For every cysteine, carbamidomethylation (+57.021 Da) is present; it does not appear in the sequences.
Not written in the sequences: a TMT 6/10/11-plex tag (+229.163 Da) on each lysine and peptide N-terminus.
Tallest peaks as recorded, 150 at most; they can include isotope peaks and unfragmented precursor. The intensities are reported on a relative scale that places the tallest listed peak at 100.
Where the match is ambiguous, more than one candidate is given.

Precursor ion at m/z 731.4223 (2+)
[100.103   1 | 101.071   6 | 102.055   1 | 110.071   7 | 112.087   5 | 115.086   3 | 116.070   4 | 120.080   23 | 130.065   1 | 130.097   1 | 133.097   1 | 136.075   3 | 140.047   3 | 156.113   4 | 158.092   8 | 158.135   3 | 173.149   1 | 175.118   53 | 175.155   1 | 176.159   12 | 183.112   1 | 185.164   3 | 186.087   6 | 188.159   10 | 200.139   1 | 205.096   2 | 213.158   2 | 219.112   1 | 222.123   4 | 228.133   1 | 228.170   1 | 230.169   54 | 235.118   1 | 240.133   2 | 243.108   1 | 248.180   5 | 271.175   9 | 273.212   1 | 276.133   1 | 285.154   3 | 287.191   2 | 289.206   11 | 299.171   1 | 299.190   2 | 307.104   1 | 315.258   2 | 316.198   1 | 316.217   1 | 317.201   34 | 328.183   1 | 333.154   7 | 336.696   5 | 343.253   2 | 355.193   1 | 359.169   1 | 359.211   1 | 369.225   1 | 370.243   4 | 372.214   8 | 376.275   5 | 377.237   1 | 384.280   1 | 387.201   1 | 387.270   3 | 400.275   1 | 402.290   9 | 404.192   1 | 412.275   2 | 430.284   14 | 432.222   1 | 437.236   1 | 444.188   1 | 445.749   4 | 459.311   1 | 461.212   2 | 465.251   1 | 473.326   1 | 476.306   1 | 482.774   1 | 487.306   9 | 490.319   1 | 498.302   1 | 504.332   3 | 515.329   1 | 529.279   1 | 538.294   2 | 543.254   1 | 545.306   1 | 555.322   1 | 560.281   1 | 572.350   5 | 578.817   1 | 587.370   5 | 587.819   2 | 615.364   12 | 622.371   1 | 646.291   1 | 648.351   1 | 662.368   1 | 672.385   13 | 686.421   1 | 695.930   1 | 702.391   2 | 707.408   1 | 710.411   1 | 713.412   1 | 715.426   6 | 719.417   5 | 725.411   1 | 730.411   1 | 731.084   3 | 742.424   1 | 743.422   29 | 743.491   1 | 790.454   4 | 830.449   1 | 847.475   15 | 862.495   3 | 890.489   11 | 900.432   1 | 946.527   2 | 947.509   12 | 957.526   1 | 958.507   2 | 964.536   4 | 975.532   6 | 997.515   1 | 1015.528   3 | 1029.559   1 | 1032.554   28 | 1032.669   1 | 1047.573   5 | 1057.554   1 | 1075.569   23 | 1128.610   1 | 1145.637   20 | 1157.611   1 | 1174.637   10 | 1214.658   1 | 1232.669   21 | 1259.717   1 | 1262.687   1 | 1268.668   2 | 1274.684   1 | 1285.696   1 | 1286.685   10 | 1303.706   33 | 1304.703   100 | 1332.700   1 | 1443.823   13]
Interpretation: SLGQGAFGQVLR 0.99
Precursor error: -0.1 ppm; Matched intensity: 60%; Backbone bonds with an ion: 11 of 11; Protein: Protein kinase domain-containing protein (NEMVEDRAFT_v1g94997, A7RVT8); Stretches of unproven order: none
Fragment annotation: 101.071 Imm-Q, 112.087 Imm-R-NH3, 120.080 Imm-F, 158.092 y1-NH3, 175.118 y1, 185.164 internal-VL-CO, 186.087 internal-GQ, 200.139 internal-QV-CO, 205.096 internal-FG, 213.158 internal-VL, 219.112 internal-AF, 228.133 internal-QV, 230.169 whole tag, 243.108 internal-GQG, 271.175 y2-NH3, 276.133 internal-GAF, 285.154 internal-GQV, 289.206 a1, 299.171 internal-LGQ, 317.201 b1, 333.154 internal-FGQ, 370.243 y3-NH3, 387.270 y3, 402.290 a2, 404.192 internal-QGAF, 412.275 b2-H2O, 430.284 b2, 432.222 internal-FGQV, 459.311 a3, 487.306 b3, 498.302 y4-NH3, 515.329 y4, 555.322 y5-NH3, 572.350 y5, 587.370 a4, 615.364 b4, 672.385 b5, 702.391 y6-NH3, 715.426 a6, 719.417 y6, 725.411 b6-H2O, 743.422 b6, 790.454 y7, 830.449 y8-NH3, 847.475 y8, 862.495 a7, 890.489 b7, 947.509 b8, 958.507 y9-NH3, 975.532 y9, 1015.528 y10-NH3, 1032.554 y10, 1047.573 a9, 1057.554 b9-H2O, 1075.569 b9, 1128.610 y11-NH3, 1145.637 y11, 1157.611 b10-NH3, 1174.637 b10

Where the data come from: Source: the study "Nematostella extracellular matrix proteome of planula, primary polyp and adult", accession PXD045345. The specimen is from Nematostella vectensis. Mesoglea decellularized with N-lauryl-sarcosinate and water washes; proteins solubilized in 1 M DTT at 90 °C, TCA precipitated, SP3 trypsin digestion, TMT10plex labelling pooled as TMT9plex, offline high pH RP fractionation, LC-MS/MS on Q Exactive. Sample details: material: decellularized mesoglea (extracellular matrix). Proteolysis was carried out with trypsin. MS/MS acquired on Q Exactive.